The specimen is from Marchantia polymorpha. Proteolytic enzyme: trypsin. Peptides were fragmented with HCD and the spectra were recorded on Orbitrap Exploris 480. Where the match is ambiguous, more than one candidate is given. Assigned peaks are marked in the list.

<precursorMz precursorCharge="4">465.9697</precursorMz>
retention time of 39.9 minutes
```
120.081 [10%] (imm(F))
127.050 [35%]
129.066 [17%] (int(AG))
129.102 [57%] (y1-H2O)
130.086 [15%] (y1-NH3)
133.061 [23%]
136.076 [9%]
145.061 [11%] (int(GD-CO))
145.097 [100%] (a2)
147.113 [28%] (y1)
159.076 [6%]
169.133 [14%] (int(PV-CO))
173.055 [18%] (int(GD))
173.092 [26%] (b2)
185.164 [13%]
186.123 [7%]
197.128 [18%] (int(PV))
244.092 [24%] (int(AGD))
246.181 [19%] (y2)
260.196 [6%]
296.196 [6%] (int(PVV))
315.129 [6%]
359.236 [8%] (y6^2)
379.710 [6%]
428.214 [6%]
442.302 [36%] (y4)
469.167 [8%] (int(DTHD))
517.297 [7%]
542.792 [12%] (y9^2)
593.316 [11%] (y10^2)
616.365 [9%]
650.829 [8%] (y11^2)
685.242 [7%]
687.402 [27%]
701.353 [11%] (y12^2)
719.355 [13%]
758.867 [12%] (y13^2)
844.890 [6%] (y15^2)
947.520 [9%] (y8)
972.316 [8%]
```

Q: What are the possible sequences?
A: TAGDDTDTHDDFKPVVK (firm, 99%)